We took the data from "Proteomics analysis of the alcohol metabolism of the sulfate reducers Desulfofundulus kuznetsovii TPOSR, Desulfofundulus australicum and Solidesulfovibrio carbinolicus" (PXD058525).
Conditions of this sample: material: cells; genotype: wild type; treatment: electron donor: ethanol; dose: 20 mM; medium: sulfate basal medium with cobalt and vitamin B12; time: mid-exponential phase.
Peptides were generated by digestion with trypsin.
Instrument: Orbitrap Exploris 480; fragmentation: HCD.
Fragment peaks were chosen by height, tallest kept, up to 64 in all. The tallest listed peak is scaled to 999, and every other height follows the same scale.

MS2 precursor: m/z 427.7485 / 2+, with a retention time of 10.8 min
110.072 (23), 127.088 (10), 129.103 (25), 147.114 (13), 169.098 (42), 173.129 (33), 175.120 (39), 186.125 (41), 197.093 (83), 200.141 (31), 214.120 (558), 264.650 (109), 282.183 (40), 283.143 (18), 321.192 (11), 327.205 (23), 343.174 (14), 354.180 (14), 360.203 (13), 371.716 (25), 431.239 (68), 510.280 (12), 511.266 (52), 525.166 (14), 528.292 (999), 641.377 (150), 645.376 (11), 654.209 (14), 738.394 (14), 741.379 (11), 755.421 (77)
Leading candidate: VNIPANAR, confident, 99%
Mods: none
Calculated monoisotopic mass: 853.4770 Da
Error: +6.4 ppm
Protein match: Periplasmic [NiFe] hydrogenase large subunit (C3Y92_13770, A0A4V0YR16)
Position in protein: 93-100
Peaks accounted for: 169.098 [internal PA], 175.120 [y1+], 186.125 [a2+], 197.093 [b2-NH3+], 214.120 [b2+], 264.650 [y5++], 282.183 [internal IPA], 283.143 [internal PAN], 321.192 [y6++], 327.205 [b3+], 343.174 [y3-NH3+], 354.180 [internal PANA], 360.203 [y3+], 431.239 [y4+], 511.266 [y5-NH3+], 528.292 [y5+], 641.377 [y6+], 738.394 [y7-NH3+], 755.421 [y7+]